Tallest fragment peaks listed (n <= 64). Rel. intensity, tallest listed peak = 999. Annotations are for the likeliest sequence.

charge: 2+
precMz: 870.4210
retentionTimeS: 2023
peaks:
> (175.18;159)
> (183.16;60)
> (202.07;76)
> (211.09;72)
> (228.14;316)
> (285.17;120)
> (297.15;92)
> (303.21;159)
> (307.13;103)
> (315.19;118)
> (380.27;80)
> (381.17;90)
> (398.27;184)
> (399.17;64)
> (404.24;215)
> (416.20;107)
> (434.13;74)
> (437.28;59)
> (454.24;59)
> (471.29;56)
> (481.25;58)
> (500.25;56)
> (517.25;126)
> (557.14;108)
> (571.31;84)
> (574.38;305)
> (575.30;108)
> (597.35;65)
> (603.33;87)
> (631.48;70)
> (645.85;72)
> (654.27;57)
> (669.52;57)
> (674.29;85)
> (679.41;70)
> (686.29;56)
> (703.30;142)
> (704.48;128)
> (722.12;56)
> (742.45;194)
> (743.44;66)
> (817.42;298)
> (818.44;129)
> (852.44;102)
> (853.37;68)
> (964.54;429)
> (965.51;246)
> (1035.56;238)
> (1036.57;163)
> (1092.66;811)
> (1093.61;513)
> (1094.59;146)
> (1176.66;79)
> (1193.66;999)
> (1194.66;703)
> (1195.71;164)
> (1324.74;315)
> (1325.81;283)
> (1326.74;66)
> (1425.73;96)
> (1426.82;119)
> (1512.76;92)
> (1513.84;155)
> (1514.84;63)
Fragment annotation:
175.18: y1
303.21: y3
404.24: y4
517.25: y5
574.38: y6
703.30: y7
817.42: y8
964.54: y9
1035.56: y10
1092.66: y11
1193.66: y12
597.35: y12^2
1324.74: y13
1425.73: y14
1512.76: y15
228.14: b2
315.19: b3
416.20: b4
285.17: y3-H2O
500.25: y5-NH3
686.29: y7-NH3
1176.66: y12-NH3
211.09: b2-NH3
297.15: b3-H2O
398.27: b4-H2O
631.48: b6-NH3
575.30: y6 isotope
818.44: y8 isotope
965.51: y9 isotope
1036.57: y10 isotope
1093.61: y11 isotope
1194.66: y12 isotope
1325.81: y13 isotope
Best candidate: INSTMTGAFNEGITGAR
Posterior probability: 99%
PTMs: none | Chemical formula: C72H118N22O26S | Theoretical neutral mass: 1738.8308 Da | Precursor mass error: -1.9 ppm | Bond coverage: 14 of 16 | Species: Ruminiclostridium cellulolyticum

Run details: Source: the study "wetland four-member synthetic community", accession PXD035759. A four-species synthetic wetland community (cellulolytic fermenter, sulfate reducer, hydrogenotrophic and acetoclastic methanogens) was grown on cellulose for 7 days, with or without daily sulfate addition, to study cross-feeding and the response to sulfate intrusion. The sample: organism: Ruminiclostridium cellulolyticum + Desulfovibrio vulgaris + Methanospirillum hungatei + Methanosaeta concilii; strain: H10 + Hildenborough + JF-1 + GP6; material: cells (quad-culture cell pellet); medium: modified VM medium with 10 g/L cellulose. Digested with trypsin. The measurements used LTQ Orbitrap Elite as the mass spectrometer and HCD for fragmentation. Fragment tolerance: 0.5 m/z.